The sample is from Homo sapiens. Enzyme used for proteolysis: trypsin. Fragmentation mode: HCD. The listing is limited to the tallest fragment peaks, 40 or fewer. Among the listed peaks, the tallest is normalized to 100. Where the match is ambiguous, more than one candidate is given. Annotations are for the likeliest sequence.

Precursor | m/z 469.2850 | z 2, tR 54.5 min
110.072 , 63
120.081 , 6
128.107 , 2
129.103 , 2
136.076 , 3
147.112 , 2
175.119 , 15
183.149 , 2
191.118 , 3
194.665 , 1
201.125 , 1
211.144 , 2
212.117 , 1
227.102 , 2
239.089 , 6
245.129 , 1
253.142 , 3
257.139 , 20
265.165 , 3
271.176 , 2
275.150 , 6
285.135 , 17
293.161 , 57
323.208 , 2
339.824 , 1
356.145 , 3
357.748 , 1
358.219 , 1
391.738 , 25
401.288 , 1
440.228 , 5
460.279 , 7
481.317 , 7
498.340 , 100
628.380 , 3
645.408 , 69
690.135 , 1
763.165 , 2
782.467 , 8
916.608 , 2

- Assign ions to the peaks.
  y1+ (175.119), y3+ (401.288), y4+ (498.340), y5+ (645.408), y5++ (323.208), y6+ (782.467), y6++ (391.738), b2+ (293.161), b3+ (440.228), y2-NH3+ (271.176), y4-NH3+ (481.317), y5-NH3+ (628.380), b2-H2O+ (275.150), a1+ (128.107), a2+ (265.165), precursor-H2O++ (460.279), int(PL-CO) (183.149), int(PL) (211.144), int(FP) (245.129), int(HF-CO) (257.139), int(HF) (285.135), imm. H (110.072), imm. F (120.081)

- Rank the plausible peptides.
  [Acetyl]-LHFPLLR, probability 0.99

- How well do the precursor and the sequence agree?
  Taking 469.2845 as the calculated m/z, the error equals +1.0 ppm.